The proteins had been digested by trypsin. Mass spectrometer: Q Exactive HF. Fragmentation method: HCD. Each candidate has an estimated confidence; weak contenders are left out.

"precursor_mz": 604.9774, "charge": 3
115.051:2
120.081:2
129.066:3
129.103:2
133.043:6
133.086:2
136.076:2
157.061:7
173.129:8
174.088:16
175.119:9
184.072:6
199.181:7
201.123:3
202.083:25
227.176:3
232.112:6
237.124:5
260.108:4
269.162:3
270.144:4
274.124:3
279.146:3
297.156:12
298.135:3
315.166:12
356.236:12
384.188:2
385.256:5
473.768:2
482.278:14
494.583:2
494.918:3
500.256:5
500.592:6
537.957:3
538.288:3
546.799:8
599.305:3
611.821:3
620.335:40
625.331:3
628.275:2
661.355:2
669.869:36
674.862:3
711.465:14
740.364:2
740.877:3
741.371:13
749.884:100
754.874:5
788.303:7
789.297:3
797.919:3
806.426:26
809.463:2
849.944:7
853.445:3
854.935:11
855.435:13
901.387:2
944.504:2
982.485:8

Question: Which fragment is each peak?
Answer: 175.119 y1 +R, 385.256 y3 +PL, 711.465 y6 +IGR, 356.236 y6++, 482.278 y8++ +HD, 546.799 y9++ +E, 620.335 y10++ +F, 669.869 y11++ +V, 749.884 y12++ +C[Carbamidomethyl], 500.256 y12+++, 806.426 y13++ +I, 537.957 y13+++, 849.944 y14++ +S, 202.083 b2 +NS, 315.166 b3 +I, 809.463 y7-NH3, 473.768 y8-NH3++, 538.288 y9-NH3++, 611.821 y10-NH3++, 661.355 y11-NH3++, 740.877 y12-H2O++, 741.371 y12-NH3++, 797.919 y13-NH3++, 184.072 b2-H2O, 297.156 b3-H2O, 628.275 b11-NH3++, 174.088 a2, 599.305 precursor-NH3+++, 173.129 SI-CO internal, 201.123 SI internal, 232.112 C[Carbamidomethyl]V-CO internal, 260.108 C[Carbamidomethyl]V internal, 274.124 IC[Carbamidomethyl] internal, 120.081 imm F, 133.043 imm C(cam), 500.592 y12+++ isotope

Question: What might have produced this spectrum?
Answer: NSIC[Carbamidomethyl]VFEHDIGRPLR [firm]